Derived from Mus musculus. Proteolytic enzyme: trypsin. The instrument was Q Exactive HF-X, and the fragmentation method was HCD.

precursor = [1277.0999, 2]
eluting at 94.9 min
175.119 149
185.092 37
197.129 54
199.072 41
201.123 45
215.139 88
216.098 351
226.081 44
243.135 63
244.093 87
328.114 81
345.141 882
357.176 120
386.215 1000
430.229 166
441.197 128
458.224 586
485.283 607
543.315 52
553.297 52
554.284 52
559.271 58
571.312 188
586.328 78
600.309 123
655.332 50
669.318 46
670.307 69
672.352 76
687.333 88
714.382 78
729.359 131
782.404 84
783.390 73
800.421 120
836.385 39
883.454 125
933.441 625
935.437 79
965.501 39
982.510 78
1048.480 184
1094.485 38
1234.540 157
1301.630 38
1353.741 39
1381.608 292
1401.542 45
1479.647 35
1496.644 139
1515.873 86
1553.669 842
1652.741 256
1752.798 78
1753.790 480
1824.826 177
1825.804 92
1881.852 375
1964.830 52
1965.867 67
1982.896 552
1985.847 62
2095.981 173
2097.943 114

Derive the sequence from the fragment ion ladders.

The precursor's neutral mass is 2552.185 Da, given m/z 1277.0999 and charge 2+.

Reading the y ions from the C-terminus, with water plus a proton (19.018) as the start:
y1 175.119: +156.101 = R
y3 386.215: +211.096 = a gap, perhaps N + P
y4 485.283: +99.068 = V
y5 600.309: +115.026 = D
y6 729.359: +129.050 = E
y8 933.441: +204.082 = a gap, perhaps F + G
y9 1048.480: +115.039 = D
y10 1234.540: +186.060 = W
y11 1381.608: +147.068 = F
y12 1496.644: +115.036 = D
y13 1553.669: +57.025 = G
y14 1652.741: +99.072 = V
y15 1753.790: +101.049 = T
y ion 1881.852: +128.062 = a gap, perhaps Q, or A + G
y ion 1982.896: +101.044 = T
y ion 2095.981: +113.085 = L/I
From the end of the y ladder to the whole peptide (MH+): 457.21 = a gap that this step does not resolve

b series, read from the N-terminus, beginning at a proton (1.007):
b2 216.098: +215.091 = a gap, perhaps N + T, or Q + S
b3 345.141: +129.043 = E
b4 458.224: +113.083 = L/I
b5 571.312: +113.088 = L/I
b6 672.352: +101.040 = T
b ion 800.421: +128.069 = a gap, perhaps Q, or A + G

Reading, N- to C-terminus: [215.091 Da]ELLT[128.069 Da]TVGDFWD[204.082 Da]EDV[211.096 Da]R (unresolved stretches are given as masses). Mass does not tell L from I, so L stands for either.

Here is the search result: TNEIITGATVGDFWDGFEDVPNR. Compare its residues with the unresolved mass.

215.091 Da is TN, whose residues add up to 215.091.
128.069 Da is GA, whose residues add up to 128.059.
204.082 Da is GF, whose residues add up to 204.090.
211.096 Da is PN, whose residues add up to 211.096.
Whole peptide: calculated 2552.182 Da, measured 2552.185.

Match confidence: 99%
What each peak is:
m/z 386.215: y3
m/z 345.141: b3
m/z 1553.669: y13
m/z 933.441: y8
m/z 485.283: y4
m/z 458.224: b4
m/z 1982.896: y18
m/z 1753.790: y15
m/z 1881.852: y17
m/z 216.098: b2
m/z 1381.608: y11
m/z 1652.741: y14
m/z 571.312: b5
m/z 1048.480: y9
m/z 1824.826: b17
m/z 2095.981: y19
m/z 430.229: a4
m/z 1234.540: y10
m/z 175.119: y1
m/z 1496.644: y12
m/z 729.359: y6
m/z 441.197: b4-NH3
m/z 883.454: b9-H2O
m/z 600.309: y5
m/z 800.421: b8
m/z 357.176: int NEI
m/z 215.139: int IT
m/z 244.093: int NE
m/z 782.404: b8-H2O
m/z 328.114: b3-NH3
m/z 982.510: b10-H2O
m/z 672.352: b6
m/z 783.390: b8-NH3
m/z 1965.867: y18-NH3
m/z 243.135: int EI
m/z 197.129: int VP
m/z 554.284: b5-NH3
m/z 543.315: a5
m/z 553.297: b5-H2O
m/z 655.332: b6-NH3
m/z 201.123: int TV
m/z 226.081: int NE-H2O
m/z 199.072: b2-NH3
m/z 1301.630: b13-H2O